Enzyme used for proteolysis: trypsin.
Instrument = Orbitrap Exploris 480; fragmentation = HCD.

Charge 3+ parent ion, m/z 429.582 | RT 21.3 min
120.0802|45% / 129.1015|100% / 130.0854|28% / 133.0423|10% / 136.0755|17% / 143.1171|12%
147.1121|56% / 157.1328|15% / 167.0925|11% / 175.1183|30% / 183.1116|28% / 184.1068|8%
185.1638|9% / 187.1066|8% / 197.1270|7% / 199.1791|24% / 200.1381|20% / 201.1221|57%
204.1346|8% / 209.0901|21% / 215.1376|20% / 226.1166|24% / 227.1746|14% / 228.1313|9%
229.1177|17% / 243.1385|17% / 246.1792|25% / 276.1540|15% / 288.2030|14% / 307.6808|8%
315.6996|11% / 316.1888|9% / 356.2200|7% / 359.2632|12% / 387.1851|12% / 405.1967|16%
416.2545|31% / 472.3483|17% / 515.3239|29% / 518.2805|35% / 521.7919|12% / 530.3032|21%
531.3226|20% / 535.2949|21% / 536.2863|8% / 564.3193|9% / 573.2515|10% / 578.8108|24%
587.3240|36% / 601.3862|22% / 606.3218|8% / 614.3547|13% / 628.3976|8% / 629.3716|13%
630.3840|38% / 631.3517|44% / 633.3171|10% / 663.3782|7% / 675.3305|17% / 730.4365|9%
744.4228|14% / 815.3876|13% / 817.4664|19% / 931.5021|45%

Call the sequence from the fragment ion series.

The 3+ precursor at m/z 429.582 corresponds to a neutral mass of 1285.724 Da.

y-ion series, C-terminus onward, starting at 19.018 (water plus a proton):
y1 147.1121: +128.0943 = K
y2 246.1792: +99.0671 = V
y3 359.2632: +113.0840 = L/I
y4 472.3483: +113.0851 = L/I
y5 601.3862: +129.0379 = E
y6 730.4365: +129.0503 = E
y7 817.4664: +87.0299 = S
y8 931.5021: +114.0357 = N
Remaining mass between the last y ion and MH+: 355.23 = an unresolved gap

Reading the b ions from the N-terminus, with a proton (1.007) as the start:
b2 228.1313: +227.1240 = perhaps A + R, or L/I + N, or Q + V (order unknown)
b? 815.3876: +587.2563 = an unresolved gap

From b 228.1313, y 931.5021 and the neutral mass: 128.11 = K

These steps get as far as {227.1240}KNSEELLVK, leaving the gaps open. L stands for leucine or isoleucine, which have the same mass.

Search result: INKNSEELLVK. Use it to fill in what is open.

Gap 227.1240 -> IN (227.127)
The peptide's calculated mass is 1285.724 Da.

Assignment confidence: high, 99%
Ion assignments:
y(1): 147.1121
y(2): 246.1792
y(3): 359.2632
y(4): 472.3483
y(5): 601.3862
y(6): 730.4365
y(7): 817.4664
y(8): 931.5021
y(9)²⁺: 530.3032
y(10)²⁺: 587.3240
b(2): 228.1313
b(7): 815.3876
y(1)-H2O: 129.1015
y(1)-NH3: 130.0854
y(9)-NH3²⁺: 521.7919
y(10)-NH3²⁺: 578.8108
a(2): 200.1381